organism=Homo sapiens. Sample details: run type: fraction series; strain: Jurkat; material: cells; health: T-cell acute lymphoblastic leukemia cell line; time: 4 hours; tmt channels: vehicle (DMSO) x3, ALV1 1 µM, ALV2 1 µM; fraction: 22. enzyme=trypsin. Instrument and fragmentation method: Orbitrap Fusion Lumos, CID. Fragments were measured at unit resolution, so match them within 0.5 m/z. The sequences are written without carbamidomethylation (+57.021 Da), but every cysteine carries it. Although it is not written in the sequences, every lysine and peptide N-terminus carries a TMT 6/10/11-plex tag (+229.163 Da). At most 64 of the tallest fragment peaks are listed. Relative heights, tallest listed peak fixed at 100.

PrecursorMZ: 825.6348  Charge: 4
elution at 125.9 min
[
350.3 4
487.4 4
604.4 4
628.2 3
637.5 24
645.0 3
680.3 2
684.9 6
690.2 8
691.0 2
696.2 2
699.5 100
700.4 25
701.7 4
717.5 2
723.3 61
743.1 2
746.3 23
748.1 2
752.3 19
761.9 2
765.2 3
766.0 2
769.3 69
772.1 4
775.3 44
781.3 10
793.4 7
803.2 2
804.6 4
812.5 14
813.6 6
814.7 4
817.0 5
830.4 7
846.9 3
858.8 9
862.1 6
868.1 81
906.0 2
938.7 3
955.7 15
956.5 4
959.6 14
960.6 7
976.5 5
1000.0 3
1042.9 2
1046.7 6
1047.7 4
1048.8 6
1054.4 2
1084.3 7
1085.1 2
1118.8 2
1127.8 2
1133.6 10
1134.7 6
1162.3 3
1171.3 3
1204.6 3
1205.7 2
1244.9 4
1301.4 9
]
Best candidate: GAMM[+15.9949]GCSNPHPHCQVWASSFLPDIAQR
Confidence: weak, 55%
Also possible: GAM[+15.9949]MGCSNPHPHCQVWASSFLPDIAQR (weak, 45%)
Protein's organism: Homo sapiens
Peak annotations for the first candidate:
- 699.5: y_6
- 868.1: b_21^3
- 723.3: b_17^3
- 700.4: y_6 13C
- 637.5: b_15^3
- 752.3: b_18^3
- 955.7: b_15^2
- 812.5: y_7
- 959.6: y_8
- 781.3: b_19^3
- 1133.6: y_10
- 1301.4: b_21^2
- 960.6: y_8 13C
- 1046.7: y_9
- 813.6: y_7 13C
- 1134.7: y_10 13C
- 350.3: y_6^2
- 1047.7: y_9 13C
- 487.4: y_4
- 1204.6: y_11
- 645.0: b_10^2
- 1205.7: y_11 13C
- 906.0: b_14^2
- 1054.4: b_8